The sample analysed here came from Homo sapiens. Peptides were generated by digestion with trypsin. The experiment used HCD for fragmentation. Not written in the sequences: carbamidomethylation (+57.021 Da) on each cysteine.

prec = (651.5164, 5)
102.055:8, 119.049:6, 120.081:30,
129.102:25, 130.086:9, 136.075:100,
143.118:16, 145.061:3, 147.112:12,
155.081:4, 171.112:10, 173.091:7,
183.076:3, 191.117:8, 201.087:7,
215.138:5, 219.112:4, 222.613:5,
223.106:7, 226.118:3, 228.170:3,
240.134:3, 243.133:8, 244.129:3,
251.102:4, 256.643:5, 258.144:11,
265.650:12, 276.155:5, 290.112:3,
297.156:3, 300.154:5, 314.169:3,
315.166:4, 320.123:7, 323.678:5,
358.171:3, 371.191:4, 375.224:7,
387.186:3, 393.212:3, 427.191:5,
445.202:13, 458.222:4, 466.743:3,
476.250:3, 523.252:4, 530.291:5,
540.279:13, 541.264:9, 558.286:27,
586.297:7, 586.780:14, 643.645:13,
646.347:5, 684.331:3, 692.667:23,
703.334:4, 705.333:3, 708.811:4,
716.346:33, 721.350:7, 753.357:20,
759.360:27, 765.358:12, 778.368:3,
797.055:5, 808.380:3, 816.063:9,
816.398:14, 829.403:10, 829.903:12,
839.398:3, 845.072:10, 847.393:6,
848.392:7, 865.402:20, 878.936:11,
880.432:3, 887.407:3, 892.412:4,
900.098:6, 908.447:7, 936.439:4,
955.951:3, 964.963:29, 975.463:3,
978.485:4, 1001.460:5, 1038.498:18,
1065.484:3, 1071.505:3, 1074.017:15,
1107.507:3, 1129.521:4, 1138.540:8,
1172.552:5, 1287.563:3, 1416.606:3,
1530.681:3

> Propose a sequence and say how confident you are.
* DKNSIYSGLEAFGDVKLEDTYFDRDVEK	99%

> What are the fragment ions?
102.055: imm(E) | 120.081: imm(F) | 129.102: y1-H2O | 130.086: y1-NH3 | 136.075: imm(Y) | 143.118: int(GL-CO) | 145.061: int(SG) | 147.112: y1 | 171.112: int(GL) | 173.091: int(EA-CO) | 183.076: int(EA-H2O) | 191.117: int(AF-CO) | 201.087: int(EA) | 215.138: int(LE-CO) | 219.112: int(AF) | 223.106: b4++ | 226.118: b2-H2O | 228.170: int(VK) | 243.133: int(LE) | 244.129: b2 | 251.102: int(YS) | 258.144: y2-H2O | 276.155: y2 | 300.154: int(GLE) | 314.169: int(LEA) | 315.166: y5-NH3++ | 320.123: int(FGD) | 323.678: y5++ | 358.171: b3 | 371.191: int(GLEA) | 375.224: y3 | 387.186: int(SGLE) | 427.191: b4-H2O | 445.202: b4 | 530.291: a5 | 540.279: b5-H2O | 541.264: b5-NH3 | 558.286: b5 | 586.297: y14+++ | 586.780: y9++ | 643.645: y16+++ | 646.347: y5 | 692.667: y17+++ | 703.334: b6-H2O | 708.811: y11++ | 716.346: y18+++ | 721.350: b6 | 759.360: y19+++ | 765.358: y12++ | 797.055: y20+++ | 808.380: b7 | 816.063: y21+++ | 816.398: y21+++ M+1 | 829.403: y13++ | 829.903: y13++ M+1 | 845.072: y22+++ | 847.393: b8-H2O | 848.392: b8-H2O M+1 | 865.402: b8 | 878.936: y14++ | 908.447: y7 | 955.951: y16-H2O++ | 964.963: y16++ | 978.485: b9 | 1038.498: y17++ | 1071.505: y8 | 1074.017: y18++ | 1129.521: y19-H2O++ | 1138.540: y19++ | 1172.552: y9

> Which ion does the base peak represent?
m/z 136.075 is labelled imm(Y), which refers to the immonium ion of tyrosine.

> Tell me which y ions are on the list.
y1, y2, y3, y5, y7, y8, y9, y11, y12, y13, y14, y16, y17, y18, y19, y20, y21 and y22.